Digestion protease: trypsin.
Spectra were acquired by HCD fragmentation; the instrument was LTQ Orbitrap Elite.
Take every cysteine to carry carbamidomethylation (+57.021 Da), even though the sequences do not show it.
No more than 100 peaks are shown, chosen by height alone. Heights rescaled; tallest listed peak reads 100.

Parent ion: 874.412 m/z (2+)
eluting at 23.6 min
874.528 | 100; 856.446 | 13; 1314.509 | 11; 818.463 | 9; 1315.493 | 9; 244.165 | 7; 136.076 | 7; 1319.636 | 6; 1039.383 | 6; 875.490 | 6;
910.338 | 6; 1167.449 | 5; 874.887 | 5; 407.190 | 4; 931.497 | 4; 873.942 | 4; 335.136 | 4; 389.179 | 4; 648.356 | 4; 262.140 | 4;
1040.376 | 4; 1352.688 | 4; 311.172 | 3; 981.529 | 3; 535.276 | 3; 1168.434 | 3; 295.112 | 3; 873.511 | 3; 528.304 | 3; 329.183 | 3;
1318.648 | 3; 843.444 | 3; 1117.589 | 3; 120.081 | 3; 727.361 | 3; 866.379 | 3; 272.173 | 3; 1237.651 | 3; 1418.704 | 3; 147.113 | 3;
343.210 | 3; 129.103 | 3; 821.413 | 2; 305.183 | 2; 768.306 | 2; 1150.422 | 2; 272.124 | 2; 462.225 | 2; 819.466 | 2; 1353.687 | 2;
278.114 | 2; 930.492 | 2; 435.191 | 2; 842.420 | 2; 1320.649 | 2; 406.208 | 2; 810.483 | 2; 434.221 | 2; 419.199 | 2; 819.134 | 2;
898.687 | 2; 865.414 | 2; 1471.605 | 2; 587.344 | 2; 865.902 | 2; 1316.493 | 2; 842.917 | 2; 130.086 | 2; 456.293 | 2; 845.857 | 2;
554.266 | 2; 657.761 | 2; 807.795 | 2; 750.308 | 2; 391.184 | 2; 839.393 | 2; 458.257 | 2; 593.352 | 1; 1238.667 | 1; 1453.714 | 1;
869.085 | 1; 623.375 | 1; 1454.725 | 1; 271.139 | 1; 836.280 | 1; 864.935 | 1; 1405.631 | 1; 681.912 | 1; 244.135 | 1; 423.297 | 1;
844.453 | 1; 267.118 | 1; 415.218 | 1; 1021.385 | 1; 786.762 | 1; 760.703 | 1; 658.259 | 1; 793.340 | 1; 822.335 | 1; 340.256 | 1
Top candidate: M[Oxidation]FTN[Deamidated]GAQYPQHLAPR (confident, 99%)
Modified residues: oxidation on M1 and deamidation on N4 | Chemical formula: C77H114N22O23S | Theoretical neutral mass: 1746.8148 Da | Matched intensity: 16% | Backbone bonds with an ion: 9 of 14 | Measured neutral mass: 1746.809 Da | Residues the ladder does not order: M1-F2, G5-Q7, P9-Q10, P14-R15
Annotated peaks: [(818.463, "y7"), (136.076, "imm Y"), (1352.688, "y12"), (981.529, "y8"), (295.112, "b2"), (120.081, "imm F"), (727.361, "y13^2+"), (272.173, "y2"), (1237.651, "y11"), (343.210, "y3"), (819.466, "y7 13C"), (1353.687, "y12 13C"), (842.420, "precursor-CH4SO^2+"), (865.414, "precursor-H2O^2+"), (865.902, "precursor-NH3^2+"), (842.917, "precursor-CH4SO^2+ 13C"), (456.293, "y4"), (593.352, "y5"), (1453.714, "y13"), (1454.725, "y13 13C"), (1405.631, "b12"), (267.118, "a2")]